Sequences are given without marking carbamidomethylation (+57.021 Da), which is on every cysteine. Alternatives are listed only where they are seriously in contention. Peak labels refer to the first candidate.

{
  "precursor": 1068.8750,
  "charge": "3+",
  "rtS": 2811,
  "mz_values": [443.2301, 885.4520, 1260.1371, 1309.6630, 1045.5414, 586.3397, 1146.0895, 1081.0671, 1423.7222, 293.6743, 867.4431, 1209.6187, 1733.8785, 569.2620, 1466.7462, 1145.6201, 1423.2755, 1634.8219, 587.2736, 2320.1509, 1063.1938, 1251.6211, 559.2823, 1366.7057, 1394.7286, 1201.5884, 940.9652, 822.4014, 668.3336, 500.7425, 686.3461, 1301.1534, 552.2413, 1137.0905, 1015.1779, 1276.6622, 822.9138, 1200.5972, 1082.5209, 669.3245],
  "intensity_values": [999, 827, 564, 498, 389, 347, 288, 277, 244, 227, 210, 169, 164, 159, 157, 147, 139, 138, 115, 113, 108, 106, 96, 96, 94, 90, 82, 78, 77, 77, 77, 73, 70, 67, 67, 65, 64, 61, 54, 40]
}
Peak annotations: 586.3397 y5+, 293.6743 y5++, 885.4520 y8+ +PSD, 443.2301 y8++, 500.7425 y9++ +D, 822.4014 y15++, 1045.5414 y19++, 1081.0671 y20++ +A, 1209.6187 y22++ +QE, 1260.1371 y23++ +T, 1309.6630 y24++ +V, 1394.7286 y26++ +GI, 1466.7462 y28++ +SG, 587.2736 b7+, 686.3461 b8+ +V, 2320.1509 b23+, 867.4431 y8-H2O+, 1082.5209 y10-NH3+, 1251.6211 y23-NH3++, 569.2620 b7-H2O+, 668.3336 b8-H2O+, 669.3245 b8-NH3+, 1200.5972 b24-NH3++, 559.2823 a7+, 1063.1938 precursor-NH3+++
Hits:
#1 GSQSGGIVTQEAPIHVSNVMIVDPSDGRPTR [90%]
Modified residues: none; Calculated monoisotopic mass: 3203.5993 Da; Backbone bonds with an ion: 11 of 30; Organism: Frankia alni; Observed mass: 3203.603 Da

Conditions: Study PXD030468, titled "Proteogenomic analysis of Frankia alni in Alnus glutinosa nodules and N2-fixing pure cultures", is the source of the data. The biological source of the sample is Frankia alni. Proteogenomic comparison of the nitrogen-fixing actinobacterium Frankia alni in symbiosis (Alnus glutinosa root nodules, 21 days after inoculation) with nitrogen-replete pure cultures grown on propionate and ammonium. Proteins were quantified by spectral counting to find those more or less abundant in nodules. Sample conditions: strain: ACN14a. Enzyme used for proteolysis: trypsin. MS/MS acquired on Q Exactive HF.